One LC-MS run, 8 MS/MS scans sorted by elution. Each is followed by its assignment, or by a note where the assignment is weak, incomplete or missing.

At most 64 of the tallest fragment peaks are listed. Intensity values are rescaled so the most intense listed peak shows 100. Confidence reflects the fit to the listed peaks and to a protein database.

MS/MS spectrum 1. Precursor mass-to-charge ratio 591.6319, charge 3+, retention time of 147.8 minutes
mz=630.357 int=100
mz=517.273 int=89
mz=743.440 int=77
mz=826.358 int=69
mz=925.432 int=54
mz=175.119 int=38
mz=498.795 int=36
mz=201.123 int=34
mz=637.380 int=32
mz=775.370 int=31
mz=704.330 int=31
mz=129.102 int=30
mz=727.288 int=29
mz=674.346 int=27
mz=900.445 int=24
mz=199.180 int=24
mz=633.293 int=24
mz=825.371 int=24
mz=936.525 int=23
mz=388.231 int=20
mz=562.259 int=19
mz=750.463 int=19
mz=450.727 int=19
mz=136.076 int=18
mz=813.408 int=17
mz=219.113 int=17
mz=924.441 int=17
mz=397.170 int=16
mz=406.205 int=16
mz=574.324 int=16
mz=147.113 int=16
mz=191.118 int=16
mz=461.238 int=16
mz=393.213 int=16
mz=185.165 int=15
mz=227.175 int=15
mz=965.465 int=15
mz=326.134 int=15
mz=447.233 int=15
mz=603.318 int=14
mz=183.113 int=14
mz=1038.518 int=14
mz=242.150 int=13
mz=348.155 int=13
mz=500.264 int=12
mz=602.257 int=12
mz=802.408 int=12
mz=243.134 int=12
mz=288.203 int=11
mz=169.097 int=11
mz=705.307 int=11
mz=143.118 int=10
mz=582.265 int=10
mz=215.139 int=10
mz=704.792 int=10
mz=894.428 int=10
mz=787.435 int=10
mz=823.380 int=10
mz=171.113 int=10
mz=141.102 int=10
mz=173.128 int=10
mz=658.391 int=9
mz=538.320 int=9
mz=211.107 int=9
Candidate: LVC(+57.02)NDPASIQAELADR isolated at M+1 (about even, 60%)
Peak identities:
ion	m/z
y1	175.12
a2	185.17
b5	602.26
y5	603.32
y6	674.35
y7	802.41

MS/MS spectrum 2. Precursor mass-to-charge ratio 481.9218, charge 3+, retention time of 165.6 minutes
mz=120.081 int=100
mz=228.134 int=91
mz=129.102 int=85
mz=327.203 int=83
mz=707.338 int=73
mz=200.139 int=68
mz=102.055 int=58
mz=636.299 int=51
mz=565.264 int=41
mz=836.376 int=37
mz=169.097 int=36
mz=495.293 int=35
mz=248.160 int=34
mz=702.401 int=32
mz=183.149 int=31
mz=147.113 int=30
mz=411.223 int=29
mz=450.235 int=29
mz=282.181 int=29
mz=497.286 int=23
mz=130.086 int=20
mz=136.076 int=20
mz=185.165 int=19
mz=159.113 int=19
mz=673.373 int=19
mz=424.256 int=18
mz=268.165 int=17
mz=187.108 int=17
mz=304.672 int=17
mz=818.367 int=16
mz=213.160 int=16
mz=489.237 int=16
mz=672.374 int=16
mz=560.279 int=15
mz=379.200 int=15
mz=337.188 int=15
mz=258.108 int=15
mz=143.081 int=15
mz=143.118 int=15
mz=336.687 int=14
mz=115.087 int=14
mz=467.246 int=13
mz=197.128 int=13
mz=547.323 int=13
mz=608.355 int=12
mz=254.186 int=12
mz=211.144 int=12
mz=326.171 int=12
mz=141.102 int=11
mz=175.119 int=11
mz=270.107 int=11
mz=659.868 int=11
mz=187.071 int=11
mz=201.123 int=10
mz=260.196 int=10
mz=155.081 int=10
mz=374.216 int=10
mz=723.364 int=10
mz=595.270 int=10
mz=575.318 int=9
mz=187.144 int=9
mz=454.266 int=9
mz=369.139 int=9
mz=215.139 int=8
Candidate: (+57.02)-GLVPAIEAADAMTK (more likely than not, 75%)
Peak identities:
ion	m/z
immonium E	102.06
internal AA-CO	115.09
y1-H2O	129.10
y1-NH3	130.09
internal PA-CO	141.10
internal AA	143.08
y1	147.11
internal PA	169.10
internal LV-CO	185.17
internal AD	187.07
internal VP	197.13
a2	200.14
internal LV	213.16
b2	228.13
y2	248.16
internal AAD	258.11
internal VPA	268.17
internal PAI	282.18
b3	327.20
y3	379.20
internal PAIE	411.22
b4	424.26
y4	450.24
b5	495.29
y5	565.26
y6	636.30
y7	707.34
y8-H2O	818.37
y8	836.38

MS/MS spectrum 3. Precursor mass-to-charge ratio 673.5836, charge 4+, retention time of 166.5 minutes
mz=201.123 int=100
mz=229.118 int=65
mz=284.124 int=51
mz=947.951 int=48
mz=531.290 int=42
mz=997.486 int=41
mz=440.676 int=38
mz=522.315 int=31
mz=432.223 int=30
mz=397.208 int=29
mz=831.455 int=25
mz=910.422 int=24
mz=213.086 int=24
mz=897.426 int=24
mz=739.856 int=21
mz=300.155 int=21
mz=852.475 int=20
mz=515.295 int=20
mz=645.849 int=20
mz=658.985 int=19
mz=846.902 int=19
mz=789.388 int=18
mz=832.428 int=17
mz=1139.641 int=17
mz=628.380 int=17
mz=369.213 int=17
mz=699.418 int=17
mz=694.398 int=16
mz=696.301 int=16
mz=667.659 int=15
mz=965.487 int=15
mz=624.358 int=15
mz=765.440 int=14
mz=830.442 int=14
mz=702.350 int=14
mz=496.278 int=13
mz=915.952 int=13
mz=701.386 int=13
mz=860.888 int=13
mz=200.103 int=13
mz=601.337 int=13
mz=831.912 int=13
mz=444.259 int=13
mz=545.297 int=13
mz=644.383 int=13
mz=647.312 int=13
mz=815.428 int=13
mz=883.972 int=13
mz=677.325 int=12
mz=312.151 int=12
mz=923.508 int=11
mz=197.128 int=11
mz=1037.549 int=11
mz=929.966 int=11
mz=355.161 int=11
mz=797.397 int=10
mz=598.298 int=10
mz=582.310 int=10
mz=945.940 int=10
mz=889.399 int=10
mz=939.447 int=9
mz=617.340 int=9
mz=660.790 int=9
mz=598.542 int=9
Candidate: DLAPDAIVTTDVGQHQM(+15.99)WAAQHLR isolated at M+2 (more likely than not, 80%); alternatively DLAPDAIVTTDVGQHQMW(+15.99)AAQHLR isolated at M+2 (less likely, 5%)
Peak identities (top candidate):
ion	m/z
a2	201.12
b2	229.12
internal APD	284.12
b3	300.16
internal APDA	355.16
a4	369.21
b4	397.21
internal PDAIV	496.28
y21++++	598.30
y5	624.36
y10++	647.31
y12++	739.86
y13++	789.39
y21+++	797.40
y14++	846.90
y15++	897.43
y16-CH4SO++	915.95
y16++	947.95
y17-CH4SO++	965.49
y17++	997.49

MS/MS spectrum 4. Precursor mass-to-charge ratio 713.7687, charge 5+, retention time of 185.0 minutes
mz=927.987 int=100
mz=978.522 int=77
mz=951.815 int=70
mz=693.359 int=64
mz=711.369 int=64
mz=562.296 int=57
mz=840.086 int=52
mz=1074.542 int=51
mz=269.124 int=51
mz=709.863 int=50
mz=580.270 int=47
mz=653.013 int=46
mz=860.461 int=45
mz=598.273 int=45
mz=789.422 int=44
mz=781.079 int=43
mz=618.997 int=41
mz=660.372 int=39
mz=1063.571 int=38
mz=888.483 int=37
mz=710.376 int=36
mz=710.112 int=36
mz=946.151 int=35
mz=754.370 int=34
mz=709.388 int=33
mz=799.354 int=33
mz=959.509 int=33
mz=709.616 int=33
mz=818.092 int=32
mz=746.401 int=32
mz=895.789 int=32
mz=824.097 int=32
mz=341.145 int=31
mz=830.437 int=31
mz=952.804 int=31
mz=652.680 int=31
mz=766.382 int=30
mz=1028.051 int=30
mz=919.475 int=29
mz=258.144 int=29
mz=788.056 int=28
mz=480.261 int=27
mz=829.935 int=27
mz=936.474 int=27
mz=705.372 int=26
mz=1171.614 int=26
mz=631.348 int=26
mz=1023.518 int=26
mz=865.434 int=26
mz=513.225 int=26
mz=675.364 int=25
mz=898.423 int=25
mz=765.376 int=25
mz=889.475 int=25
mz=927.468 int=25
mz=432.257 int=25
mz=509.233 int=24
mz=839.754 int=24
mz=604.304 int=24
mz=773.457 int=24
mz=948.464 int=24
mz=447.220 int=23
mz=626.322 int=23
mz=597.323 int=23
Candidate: GGPESVALPASEQSQAVTPVKVEEVDADLEDLKR isolated at M+1 (highly likely, 90%)
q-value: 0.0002
Peak identities:
ion	m/z
internal SVA	258.14
b4	341.15
y8++	480.26
b6-H2O	509.23
b7-H2O	580.27
internal PESVAL	597.32
b7	598.27
y16+++	619.00
y17+++	652.68
y17+++ 13C	653.01
y5	660.37
b8-H2O	693.36
y19+++	709.39
b8	711.37
y6	773.46
y21+++	781.08
y14++	829.94
y14++ 13C	830.44
y7	888.48
y24+++	895.79
y25+++	919.48
y16++	927.99
b11-H2O	948.46
y26+++	951.82
y8	959.51
y17++	978.52
y18++	1028.05
y19++	1063.57
y9	1074.54

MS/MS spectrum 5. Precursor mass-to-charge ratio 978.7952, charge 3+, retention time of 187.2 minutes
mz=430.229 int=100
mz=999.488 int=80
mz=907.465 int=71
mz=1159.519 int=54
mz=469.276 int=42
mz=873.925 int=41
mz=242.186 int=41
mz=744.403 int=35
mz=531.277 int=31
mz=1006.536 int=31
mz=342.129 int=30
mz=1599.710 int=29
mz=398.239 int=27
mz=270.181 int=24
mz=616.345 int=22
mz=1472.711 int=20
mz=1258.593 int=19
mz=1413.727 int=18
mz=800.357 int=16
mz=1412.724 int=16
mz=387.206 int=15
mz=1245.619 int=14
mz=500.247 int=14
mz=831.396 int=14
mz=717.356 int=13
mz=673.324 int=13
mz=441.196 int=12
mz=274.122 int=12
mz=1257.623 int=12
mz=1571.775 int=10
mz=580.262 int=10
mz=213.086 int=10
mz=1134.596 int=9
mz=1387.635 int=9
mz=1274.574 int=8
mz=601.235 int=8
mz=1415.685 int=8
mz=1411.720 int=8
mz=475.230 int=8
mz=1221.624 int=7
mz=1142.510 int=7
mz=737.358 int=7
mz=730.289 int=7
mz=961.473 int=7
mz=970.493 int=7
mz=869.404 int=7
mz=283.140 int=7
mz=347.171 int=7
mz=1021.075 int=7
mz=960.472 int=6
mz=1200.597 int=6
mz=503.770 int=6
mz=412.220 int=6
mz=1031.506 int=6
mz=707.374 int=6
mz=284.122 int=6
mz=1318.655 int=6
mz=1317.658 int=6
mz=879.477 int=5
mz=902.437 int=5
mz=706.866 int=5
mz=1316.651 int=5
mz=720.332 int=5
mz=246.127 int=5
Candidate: (+57.02)-VLQAFQYVQSNPDEVC(+57.02)PANWTPGEK (more likely than not, 75%)
Peak identities:
ion	m/z
internal PD	213.09
a2	242.19
b2	270.18
internal PAN	283.14
internal PGE	284.12
internal PDE	342.13
internal QAF	347.17
b3	398.24
y4-H2O	412.22
y4	430.23
internal PDEV	441.20
b4	469.28
internal QAFQ	475.23
y9++	500.25
y5	531.28
y10++	580.26
b5	616.35
y6	717.36
b6	744.40
y14++	800.36
y7	831.40
a7	879.48
y8	902.44
b7	907.47
y9	999.49
b8	1006.54
b9	1134.60
y10	1159.52
b10	1221.62
y11	1258.59
b11-H2O	1317.66
b11-H2O 13C	1318.66
y12	1387.64
b12-NH3	1415.69
y14	1599.71

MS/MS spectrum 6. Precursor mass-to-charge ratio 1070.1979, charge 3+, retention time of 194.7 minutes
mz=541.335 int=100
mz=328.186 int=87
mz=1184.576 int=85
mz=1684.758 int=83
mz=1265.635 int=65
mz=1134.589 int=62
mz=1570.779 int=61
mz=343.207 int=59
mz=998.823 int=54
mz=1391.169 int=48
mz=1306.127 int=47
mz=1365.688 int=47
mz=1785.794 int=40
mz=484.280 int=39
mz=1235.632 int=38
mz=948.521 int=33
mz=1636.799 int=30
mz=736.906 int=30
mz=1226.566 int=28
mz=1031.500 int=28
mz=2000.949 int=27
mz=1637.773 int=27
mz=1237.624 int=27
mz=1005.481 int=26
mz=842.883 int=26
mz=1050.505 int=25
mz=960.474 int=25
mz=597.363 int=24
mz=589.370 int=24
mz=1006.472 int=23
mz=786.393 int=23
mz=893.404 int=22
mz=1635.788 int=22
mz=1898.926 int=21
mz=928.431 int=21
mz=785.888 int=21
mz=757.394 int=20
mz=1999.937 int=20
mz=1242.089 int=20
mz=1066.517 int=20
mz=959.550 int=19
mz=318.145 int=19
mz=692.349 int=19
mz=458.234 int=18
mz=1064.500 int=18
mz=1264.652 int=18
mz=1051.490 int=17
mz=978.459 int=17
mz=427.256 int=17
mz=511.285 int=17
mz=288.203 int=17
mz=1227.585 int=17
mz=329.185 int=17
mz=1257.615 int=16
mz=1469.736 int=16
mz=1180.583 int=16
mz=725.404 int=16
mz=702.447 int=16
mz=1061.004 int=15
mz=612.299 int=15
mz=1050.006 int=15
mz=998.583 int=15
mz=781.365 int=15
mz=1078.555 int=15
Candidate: DVLVGLGADPTAVTITPSGADETVFHADDPAR isolated at M+1 (highly likely, 90%)
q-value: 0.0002
Peak identities:
ion	m/z
b3	328.19
y3	343.21
b4	427.26
y4	458.23
b5	484.28
b6	597.36
y7	781.37
y16++	842.88
y17++	893.40
y8	928.43
y20++	1050.01
y20++ 13C	1050.51
y23++	1184.58
y24++	1242.09
y26++	1306.13
y28++	1391.17
y16	1684.76
y17	1785.79
y19	1999.94
y19 13C	2000.95

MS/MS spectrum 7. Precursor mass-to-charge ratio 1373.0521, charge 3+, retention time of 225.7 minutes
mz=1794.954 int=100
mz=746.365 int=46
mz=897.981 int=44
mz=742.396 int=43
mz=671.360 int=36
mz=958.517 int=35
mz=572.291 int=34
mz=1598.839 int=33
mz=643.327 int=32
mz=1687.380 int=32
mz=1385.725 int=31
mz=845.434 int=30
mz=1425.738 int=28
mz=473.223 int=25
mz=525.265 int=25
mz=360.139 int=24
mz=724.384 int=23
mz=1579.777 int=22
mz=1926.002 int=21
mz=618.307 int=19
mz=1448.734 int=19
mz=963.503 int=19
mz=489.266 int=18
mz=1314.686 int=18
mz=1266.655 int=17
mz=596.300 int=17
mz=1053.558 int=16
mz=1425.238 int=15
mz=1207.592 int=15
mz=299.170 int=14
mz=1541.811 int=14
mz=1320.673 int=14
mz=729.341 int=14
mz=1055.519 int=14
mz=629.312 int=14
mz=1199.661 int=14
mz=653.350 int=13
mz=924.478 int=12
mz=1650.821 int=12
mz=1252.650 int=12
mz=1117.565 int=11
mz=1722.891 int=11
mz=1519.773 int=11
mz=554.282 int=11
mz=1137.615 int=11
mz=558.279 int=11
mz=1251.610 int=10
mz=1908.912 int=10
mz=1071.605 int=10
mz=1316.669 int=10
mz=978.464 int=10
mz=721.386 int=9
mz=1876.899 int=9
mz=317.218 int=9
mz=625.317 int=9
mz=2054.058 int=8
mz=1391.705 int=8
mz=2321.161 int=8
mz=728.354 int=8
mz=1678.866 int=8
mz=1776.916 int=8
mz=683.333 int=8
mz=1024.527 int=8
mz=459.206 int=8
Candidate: TEEIVVAPGQLEPVGSVQDIQMPVGGVADQILVQEGDAVK isolated at M+2 (almost certain, 99%)
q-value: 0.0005
Peak identities:
ion	m/z
internal GQL	299.17
y3	317.22
b3	360.14
b4	473.22
y5	489.27
internal PGQLE	525.27
b5-H2O	554.28
b5	572.29
y6	618.31
b6-H2O	653.35
b6	671.36
b7-H2O	724.38
y7-H2O	728.35
y7-NH3	729.34
b7	742.40
y7	746.37
y8	845.43
y18++	897.98
y9	958.52
y19++	963.50
b10	1024.53
y10	1071.61
b11	1137.62
y11	1199.66
b12	1266.66
y12	1314.69
y13	1385.73
y28++	1425.24
y28++ 13C	1425.74
y15	1541.81
y16	1598.84
y33-NH3++	1678.87
y33++	1687.38
y34++	1722.89
y18	1794.95
y19	1926.00
y20	2054.06
b22	2321.16

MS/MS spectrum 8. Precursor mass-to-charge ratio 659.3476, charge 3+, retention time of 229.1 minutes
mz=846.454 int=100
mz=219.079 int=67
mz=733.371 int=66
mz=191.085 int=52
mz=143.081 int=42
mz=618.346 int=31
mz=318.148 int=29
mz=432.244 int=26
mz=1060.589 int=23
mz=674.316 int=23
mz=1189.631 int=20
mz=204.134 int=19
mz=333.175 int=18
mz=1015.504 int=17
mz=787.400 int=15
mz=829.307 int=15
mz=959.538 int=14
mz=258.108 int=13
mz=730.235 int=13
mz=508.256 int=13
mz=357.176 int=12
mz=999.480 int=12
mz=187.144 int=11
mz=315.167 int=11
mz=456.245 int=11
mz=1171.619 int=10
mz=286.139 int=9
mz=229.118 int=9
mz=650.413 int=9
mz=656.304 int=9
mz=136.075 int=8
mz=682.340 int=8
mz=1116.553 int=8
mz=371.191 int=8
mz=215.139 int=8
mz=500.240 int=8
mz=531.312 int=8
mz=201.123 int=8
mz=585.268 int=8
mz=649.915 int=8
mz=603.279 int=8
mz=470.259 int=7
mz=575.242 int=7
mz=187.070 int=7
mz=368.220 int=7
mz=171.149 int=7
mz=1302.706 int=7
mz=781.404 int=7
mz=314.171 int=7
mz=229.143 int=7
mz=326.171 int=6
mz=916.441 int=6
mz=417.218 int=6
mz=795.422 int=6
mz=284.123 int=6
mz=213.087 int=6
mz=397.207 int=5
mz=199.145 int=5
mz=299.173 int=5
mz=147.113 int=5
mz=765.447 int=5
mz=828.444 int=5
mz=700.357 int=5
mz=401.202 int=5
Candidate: SMVVDAAIETIIDSVVEGK (almost certain, 99%)
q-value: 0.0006 | Peptide ends: one end was not made by the enzyme
Peak identities:
ion	m/z
internal AA	143.08
y1	147.11
internal VV-CO	171.15
internal DA	187.07
internal TI-CO	187.14
a2	191.09
internal VV	199.15
internal ID-CO	201.12
y2	204.13
internal TI	215.14
b2	219.08
internal ID	229.12
internal DAA	258.11
internal VDA	286.14
internal VVD	314.17
y3-H2O	315.17
b3	318.15
y3	333.18
internal VDAA	357.18
internal DAAI	371.19
internal DSVV	401.20
b4	417.22
y4	432.24
y5	531.31
b6-H2O	585.27
b6	603.28
y6	618.35
b7-H2O	656.30
b7	674.32
y7	733.37
b8	787.40
y8-H2O	828.44
y8	846.45
b9	916.44
y9	959.54
b10-H2O	999.48
y10	1060.59
y11-H2O	1171.62
y11	1189.63
y12	1302.71

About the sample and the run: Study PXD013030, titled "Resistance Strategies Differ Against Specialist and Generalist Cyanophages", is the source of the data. Sample conditions: organism: Synechococcus; treatment: uninfected. Proteins were proteolysed with trypsin. Acquisition details: instrument Q Exactive, fragmentation HCD.